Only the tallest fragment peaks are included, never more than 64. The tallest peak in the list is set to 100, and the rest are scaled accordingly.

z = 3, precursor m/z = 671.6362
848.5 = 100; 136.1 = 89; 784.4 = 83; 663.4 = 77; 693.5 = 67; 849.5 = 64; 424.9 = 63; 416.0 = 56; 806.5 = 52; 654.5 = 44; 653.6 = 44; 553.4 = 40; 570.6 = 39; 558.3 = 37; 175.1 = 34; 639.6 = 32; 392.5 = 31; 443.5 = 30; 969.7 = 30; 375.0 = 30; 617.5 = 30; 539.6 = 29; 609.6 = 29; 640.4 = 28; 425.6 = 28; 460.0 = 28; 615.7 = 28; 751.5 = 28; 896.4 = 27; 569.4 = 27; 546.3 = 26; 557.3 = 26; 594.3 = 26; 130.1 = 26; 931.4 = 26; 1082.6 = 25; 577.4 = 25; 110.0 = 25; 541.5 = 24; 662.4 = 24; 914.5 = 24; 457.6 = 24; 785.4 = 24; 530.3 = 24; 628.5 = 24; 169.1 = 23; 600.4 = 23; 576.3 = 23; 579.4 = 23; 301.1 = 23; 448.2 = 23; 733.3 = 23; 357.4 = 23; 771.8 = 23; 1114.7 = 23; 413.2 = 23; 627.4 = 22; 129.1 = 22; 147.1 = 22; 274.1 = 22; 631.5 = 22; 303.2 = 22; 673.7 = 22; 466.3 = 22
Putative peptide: QWAGHTSYYAPATM(ox)EQR
Probability: 99%
Mods: oxidation on M14
Formula: C88H125N25O28S
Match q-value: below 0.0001
Protein match: Uncharacterized protein (TGME49_235380, S8EZW4)
Residues: 90-106
Matched peaks:
110.0,imm(H)
136.1,imm(Y)
175.1,y1
303.2,y2
424.9,y7(2+)
443.5,b4
466.3,b8(2+)
579.4,y4
662.4,y5-H2O
663.4,b6-H2O or y5-NH3
751.5,y6
848.5,y7
849.5,y7 M+1
931.4,b8
1082.6,y9

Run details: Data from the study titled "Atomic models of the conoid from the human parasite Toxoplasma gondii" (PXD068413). Taxonomy: Toxoplasma gondii. Proteins were subjected to digestion with trypsin. Acquisition was done on Orbitrap Eclipse. Fragment masses are of low resolution, good to about 0.5 m/z.